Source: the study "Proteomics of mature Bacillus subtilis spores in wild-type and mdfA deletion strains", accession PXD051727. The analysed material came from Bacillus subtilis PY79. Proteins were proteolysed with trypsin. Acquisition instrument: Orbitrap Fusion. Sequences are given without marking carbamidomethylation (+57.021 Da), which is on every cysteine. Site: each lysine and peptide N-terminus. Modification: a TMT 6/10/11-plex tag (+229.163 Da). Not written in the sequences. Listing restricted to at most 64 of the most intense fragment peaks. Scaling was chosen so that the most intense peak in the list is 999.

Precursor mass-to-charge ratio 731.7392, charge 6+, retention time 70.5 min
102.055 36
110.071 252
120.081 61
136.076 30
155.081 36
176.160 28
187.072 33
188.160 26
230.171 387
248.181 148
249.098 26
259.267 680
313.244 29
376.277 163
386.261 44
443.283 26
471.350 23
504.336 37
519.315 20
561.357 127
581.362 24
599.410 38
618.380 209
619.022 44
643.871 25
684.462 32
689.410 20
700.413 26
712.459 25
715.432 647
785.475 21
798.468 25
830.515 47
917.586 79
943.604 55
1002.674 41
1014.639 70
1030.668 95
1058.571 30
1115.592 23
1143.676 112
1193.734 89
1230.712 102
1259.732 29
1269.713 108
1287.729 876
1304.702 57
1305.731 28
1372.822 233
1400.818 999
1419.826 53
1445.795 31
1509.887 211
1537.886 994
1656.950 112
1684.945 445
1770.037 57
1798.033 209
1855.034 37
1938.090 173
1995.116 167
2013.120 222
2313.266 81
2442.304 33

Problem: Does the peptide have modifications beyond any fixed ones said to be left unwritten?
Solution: Yes, this peptide has oxidation on M30.

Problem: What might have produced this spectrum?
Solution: NKELAESGIHFIGTGVSGGEEGALKGPSIM(+15.99)PGGQK - 0.99

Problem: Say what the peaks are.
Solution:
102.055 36 imm. E
110.071 252 imm. H
120.081 61 imm. F
136.076 30 n/a
155.081 36 internal-GP
176.160 28 n/a
187.072 33 internal-GE
188.160 26 n/a
230.171 387 whole tag
248.181 148 n/a
249.098 26 n/a
259.267 680 n/a
313.244 29 n/a
376.277 163 y1
386.261 44 n/a
443.283 26 n/a
471.350 23 internal-LK
504.336 37 y2
519.315 20 n/a
561.357 127 y3
581.362 24 n/a
599.410 38 internal-GALK
618.380 209 y4
619.022 44 b13+++
643.871 25 n/a
684.462 32 n/a
689.410 20 n/a
700.413 26 n/a
712.459 25 n/a
715.432 647 y5
785.475 21 n/a
798.468 25 y6-CH4SO
830.515 47 b3
917.586 79 n/a
943.604 55 b4
1002.674 41 n/a
1014.639 70 b5
1030.668 95 n/a
1058.571 30 n/a
1115.592 23 n/a
1143.676 112 b6
1193.734 89 n/a
1230.712 102 b7
1259.732 29 a8
1269.713 108 b8-H2O
1287.729 876 b8
1304.702 57 n/a
1305.731 28 n/a
1372.822 233 a9
1400.818 999 b9
1419.826 53 n/a
1445.795 31 n/a
1509.887 211 a10
1537.886 994 b10
1656.950 112 a11
1684.945 445 b11
1770.037 57 a12
1798.033 209 b12
1855.034 37 n/a
1938.090 173 b14-H2O
1995.116 167 b15-H2O
2013.120 222 b15
2313.266 81 b19
2442.304 33 b20

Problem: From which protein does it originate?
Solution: 6-phosphogluconate dehydrogenase, NADP(+)-dependent, decarboxylating (gndA, P80859), residues 112 to 146.

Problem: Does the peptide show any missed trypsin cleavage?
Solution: 2 skipped, after K2 and K25.

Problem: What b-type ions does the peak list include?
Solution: b3, b4, b5, b6, b7, b8, b9, b10, b11, b12, b13, b15, b19 and b20.

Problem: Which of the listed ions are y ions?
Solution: y1, y2, y3, y4 and y5.